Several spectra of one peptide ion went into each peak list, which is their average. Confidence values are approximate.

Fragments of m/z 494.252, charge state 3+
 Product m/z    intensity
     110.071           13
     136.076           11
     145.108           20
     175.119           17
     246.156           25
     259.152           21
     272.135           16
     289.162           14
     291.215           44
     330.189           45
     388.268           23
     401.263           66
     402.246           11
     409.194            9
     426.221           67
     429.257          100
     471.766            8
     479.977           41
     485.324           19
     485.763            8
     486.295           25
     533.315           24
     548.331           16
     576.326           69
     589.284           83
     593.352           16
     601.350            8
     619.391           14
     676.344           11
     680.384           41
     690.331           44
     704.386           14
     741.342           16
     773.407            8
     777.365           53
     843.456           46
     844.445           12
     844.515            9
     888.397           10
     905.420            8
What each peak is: 175.119 y1, 289.162 y2, 426.221 y3, 589.284 y4, 690.331 y5, 777.365 y6, 905.420 y7, 259.152 b1, 330.189 b2, 429.257 b3, 576.326 b4, 704.386 b5, 272.135 y2-NH3, 409.194 y3-NH3, 888.397 y7-NH3, 773.407 b6-H2O, 401.263 a3, 548.331 a4, 110.071 imm H, 136.076 imm Y, 145.108 tag ion
Best hit: (+144.10)-NAVFQSTYHNR
Confidence: 0.99
Formula: C62[13C]3H97N20[15N]O19; Monoisotopic mass: 1479.7341 Da

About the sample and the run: Sampled organism(s): Plasmodium falciparum. Ion dissociation was performed by HCD.